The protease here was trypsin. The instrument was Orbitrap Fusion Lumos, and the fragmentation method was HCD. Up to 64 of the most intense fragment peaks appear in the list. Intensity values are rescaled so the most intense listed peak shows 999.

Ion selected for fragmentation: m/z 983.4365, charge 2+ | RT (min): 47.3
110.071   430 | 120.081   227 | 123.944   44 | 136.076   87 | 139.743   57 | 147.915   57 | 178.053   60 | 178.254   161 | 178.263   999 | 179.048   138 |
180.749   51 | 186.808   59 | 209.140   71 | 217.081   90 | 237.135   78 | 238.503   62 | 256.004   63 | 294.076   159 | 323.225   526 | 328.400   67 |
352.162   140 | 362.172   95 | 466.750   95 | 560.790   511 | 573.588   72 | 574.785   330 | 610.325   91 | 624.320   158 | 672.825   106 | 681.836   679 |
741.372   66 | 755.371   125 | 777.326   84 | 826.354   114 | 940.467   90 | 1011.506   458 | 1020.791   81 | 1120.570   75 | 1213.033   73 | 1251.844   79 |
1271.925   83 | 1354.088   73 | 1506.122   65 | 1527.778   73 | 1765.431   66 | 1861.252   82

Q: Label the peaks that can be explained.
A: 179.048 y1 | 294.076 y2 | 940.467 b6 | 1011.506 b7 | 574.785 b8^2+ | 624.320 b9^2+ | 681.836 b10^2+ | 755.371 b11^2+ | 672.825 b10-18^2+ | 209.140 int HV-28 | 237.135 int HV | 352.162 int HVD | 362.172 int VDF | 110.071 imm(H) | 120.081 imm(F) | 136.076 imm(Y)

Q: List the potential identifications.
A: [TMTpro]-DTFQSGAHVDFYDC[Carbamidomethyl] - confident, 99%

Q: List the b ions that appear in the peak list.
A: b6, b7, b8, b9, b10 and b11.

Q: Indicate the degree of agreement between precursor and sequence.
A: Against the calculated m/z of 983.4340, the error is +2.5 ppm.

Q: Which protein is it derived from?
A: Sepiapterin reductase (Spr, Q91XH5), residues 249 to 262.

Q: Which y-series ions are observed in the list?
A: y1 and y2.